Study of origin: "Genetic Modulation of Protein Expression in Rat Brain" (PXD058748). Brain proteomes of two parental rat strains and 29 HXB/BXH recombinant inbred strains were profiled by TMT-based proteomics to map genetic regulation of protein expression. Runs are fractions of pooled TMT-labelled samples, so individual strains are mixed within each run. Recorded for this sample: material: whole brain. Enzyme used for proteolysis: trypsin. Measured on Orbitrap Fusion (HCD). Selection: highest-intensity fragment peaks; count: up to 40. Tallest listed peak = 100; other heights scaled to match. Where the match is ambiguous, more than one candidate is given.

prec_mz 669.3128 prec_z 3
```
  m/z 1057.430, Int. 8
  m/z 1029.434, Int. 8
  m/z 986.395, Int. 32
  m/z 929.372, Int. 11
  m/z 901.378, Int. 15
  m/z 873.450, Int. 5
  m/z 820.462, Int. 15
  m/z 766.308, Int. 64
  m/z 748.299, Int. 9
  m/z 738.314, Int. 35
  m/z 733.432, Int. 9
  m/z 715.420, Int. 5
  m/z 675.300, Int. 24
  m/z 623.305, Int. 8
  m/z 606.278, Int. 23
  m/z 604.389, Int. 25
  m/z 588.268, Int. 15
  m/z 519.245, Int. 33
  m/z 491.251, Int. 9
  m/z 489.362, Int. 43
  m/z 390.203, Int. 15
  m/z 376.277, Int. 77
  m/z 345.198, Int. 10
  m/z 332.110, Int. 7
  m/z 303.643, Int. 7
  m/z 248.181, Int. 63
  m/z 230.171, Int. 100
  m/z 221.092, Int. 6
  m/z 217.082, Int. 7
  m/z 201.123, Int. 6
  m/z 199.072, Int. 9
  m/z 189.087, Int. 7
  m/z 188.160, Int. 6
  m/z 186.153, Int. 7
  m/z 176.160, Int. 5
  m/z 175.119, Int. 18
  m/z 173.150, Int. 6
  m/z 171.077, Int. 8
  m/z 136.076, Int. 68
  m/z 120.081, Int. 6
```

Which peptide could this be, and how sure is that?
(+229.16)-C(+57.02)ESC(+57.02)YGAESEDIK(+229.16) (99%)

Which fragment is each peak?
376.277 y1
489.362 y2
604.389 y3
733.432 y4
820.462 y5
390.203 b1
519.245 b2
606.278 b3
766.308 b4
929.372 b5
986.395 b6
1057.430 b7
715.420 y4-H2O
588.268 b3-H2O
748.299 b4-H2O
491.251 a2
738.314 a4
901.378 a5
1029.434 a7
189.087 int. ES-CO
199.072 int. ES-H2O
217.082 int. ES
221.092 int. YG
332.110 int. SED
136.076 immonium Y
230.171 tag ion

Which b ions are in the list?
b1, b2, b3, b4, b5, b6 and b7.

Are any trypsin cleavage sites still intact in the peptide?
No, none.

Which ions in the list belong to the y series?
y1, y2, y3, y4 and y5.

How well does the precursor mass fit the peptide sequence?
Compared with the calculated m/z (669.3131), the error amounts to -0.4 ppm.